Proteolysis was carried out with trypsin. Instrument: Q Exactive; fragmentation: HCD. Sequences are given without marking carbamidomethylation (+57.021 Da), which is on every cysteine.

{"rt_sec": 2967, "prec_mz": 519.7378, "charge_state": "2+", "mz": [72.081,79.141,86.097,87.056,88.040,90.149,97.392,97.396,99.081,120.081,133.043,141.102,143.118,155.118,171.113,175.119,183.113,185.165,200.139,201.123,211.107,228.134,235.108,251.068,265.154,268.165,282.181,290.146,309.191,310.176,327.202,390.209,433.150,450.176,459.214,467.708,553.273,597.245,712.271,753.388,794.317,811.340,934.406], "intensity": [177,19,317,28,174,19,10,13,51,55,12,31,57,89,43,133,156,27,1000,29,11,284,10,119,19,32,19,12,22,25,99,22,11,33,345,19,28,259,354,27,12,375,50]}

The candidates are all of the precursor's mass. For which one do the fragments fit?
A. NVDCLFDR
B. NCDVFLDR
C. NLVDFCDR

Option: C; peptide: NLVDFCDR.

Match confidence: high
Annotated peaks: 72.081: imm. V, 86.097: imm. L/I, 87.056: a1, 88.040: imm. D, 120.081: imm. F, 133.043: imm. C(cam), 175.119: y1, 200.139: a2, 211.107: b2-NH3, 228.134: b2, 290.146: y2, 309.191: b3-H2O, 310.176: b3-NH3, 327.202: b3, 433.150: y3-NH3, 450.176: y3, 597.245: y4, 712.271: y5, 794.317: y6-NH3, 811.340: y6